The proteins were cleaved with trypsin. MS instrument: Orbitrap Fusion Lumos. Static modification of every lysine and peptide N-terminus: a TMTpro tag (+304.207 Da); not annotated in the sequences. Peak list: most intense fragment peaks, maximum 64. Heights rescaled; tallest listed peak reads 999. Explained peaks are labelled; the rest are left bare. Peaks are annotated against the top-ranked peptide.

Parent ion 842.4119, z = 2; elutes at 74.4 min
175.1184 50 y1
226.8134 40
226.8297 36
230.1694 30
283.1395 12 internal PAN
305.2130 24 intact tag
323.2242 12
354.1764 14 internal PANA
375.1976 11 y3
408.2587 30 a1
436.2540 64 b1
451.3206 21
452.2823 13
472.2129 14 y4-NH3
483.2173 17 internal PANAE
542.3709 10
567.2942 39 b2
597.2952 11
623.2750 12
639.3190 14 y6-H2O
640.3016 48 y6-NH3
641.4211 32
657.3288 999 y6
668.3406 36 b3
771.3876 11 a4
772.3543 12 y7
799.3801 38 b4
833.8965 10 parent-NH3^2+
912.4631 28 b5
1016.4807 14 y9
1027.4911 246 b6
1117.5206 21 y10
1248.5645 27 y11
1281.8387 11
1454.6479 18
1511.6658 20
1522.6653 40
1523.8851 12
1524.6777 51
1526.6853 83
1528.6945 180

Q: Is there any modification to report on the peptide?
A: No, there is none to report.

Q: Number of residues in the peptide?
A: Residues: 12.

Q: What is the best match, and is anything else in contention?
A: MMTMLDPANAER, probability 0.99